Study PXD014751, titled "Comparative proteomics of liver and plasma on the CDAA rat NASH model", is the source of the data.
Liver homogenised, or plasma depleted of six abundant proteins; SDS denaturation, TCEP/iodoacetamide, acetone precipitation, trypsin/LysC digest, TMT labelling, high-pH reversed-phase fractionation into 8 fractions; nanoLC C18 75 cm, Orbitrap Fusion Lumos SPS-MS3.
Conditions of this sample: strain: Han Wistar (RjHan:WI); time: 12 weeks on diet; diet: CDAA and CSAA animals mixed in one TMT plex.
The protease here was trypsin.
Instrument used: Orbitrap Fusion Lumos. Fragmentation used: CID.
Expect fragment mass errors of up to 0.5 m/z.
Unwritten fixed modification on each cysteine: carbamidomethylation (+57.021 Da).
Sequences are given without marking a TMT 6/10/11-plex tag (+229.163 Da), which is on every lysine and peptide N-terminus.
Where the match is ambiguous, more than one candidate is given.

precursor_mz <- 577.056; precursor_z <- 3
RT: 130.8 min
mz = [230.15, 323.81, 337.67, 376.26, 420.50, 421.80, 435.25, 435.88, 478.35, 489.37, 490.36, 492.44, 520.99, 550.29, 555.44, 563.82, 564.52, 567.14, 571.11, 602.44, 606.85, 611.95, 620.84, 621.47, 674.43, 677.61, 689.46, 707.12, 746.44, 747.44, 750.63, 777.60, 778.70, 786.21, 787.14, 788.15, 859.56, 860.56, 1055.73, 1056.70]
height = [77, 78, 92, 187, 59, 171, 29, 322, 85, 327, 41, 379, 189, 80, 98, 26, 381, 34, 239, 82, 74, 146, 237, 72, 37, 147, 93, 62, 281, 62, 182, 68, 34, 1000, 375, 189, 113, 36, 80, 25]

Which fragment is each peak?
376.26 y1, 489.37 y2, 602.44 y3, 689.46 y4, 746.44 y5, 859.56 y6, 1055.73 y8, 707.12 y9++, 674.43 b2, 337.67 b2++, 435.88 b4++, 492.44 b5++, 520.99 b6++, 564.52 b7++, 620.84 b8++, 677.61 b9++, 555.44 b7-H2O++, 611.95 b8-H2O++, 571.11 prec-H2O+++, 490.36 y2 M+1, 747.44 y5 M+1, 860.56 y6 M+1, 1056.70 y8 M+1

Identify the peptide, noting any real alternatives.
SKPVLGSIIK
Conf.: 99%

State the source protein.
phenylalanine 4-monooxygenase (Pah, A0ABK0L8C1), residues 114 to 123.

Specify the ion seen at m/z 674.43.
Identity of m/z 674.43: b2 - the first 2 residues (SK), charge 1+.

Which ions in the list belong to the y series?
y1, y2, y3, y4, y5, y6, y8 and y9.

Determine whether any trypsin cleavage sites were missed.
None.